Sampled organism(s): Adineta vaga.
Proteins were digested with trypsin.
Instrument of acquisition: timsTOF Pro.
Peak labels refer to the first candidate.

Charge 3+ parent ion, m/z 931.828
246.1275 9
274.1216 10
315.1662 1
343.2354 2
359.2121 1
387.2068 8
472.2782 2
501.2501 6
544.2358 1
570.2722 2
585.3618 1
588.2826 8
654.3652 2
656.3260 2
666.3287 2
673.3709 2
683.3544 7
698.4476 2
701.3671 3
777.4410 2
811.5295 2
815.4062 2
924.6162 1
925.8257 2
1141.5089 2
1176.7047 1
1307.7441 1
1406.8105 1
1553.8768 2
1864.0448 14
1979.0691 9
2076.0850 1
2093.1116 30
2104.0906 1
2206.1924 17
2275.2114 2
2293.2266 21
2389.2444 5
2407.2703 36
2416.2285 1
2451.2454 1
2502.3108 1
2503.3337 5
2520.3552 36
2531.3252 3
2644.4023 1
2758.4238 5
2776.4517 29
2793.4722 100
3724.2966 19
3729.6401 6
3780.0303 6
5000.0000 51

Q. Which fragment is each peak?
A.
| m/z | ion |
|---|---|
| 343.24 | y3 |
| 472.28 | y4 |
| 585.36 | y5 |
| 698.45 | y6 |
| 811.53 | y7 |
| 924.62 | y8 |
| 1176.70 | y10 |
| 1307.74 | y11 |
| 1406.81 | y12 |
| 1553.88 | y13 |
| 777.44 | y13^2 |
| 1864.04 | y16 |
| 1979.07 | y17 |
| 2093.11 | y18 |
| 2206.19 | y19 |
| 2293.23 | y20 |
| 2407.27 | y21 |
| 2520.36 | y22 |
| 274.12 | b2 |
| 387.21 | b3 |
| 501.25 | b4 |
| 588.28 | b5 |
| 701.37 | b6 |
| 815.41 | b7 |
| 2451.25 | b21 |
| 2076.09 | y18-NH3 |
| 2275.21 | y20-H2O |
| 2389.24 | y21-H2O |
| 2503.33 | y22-NH3 |
| 570.27 | b5-H2O |
| 683.35 | b6-H2O |
| 246.13 | a2 |
| 359.21 | a3 |
| 673.37 | a6 |
| 925.83 | p-H2O^3 |
| 2793.47 | p |
| 315.17 | INS internal |

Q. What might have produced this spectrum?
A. C[Carbamidomethyl]IINSINDPNVFVMDHLLLLEPVK (prob. 99%)

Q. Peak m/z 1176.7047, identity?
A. Peak at m/z 1176.7047, assigned y10: the last 10 residues (DHLLLLEPVK), charge 1+.

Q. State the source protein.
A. Eukaryotic translation initiation factor 3 subunit M (OKA104_LOCUS10725, A0A818T0P5, Adineta steineri), residues 873 to 896; number of other genes with the same peptide: 5.

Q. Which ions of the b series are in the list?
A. b2, b3, b4, b5, b6, b7 and b21.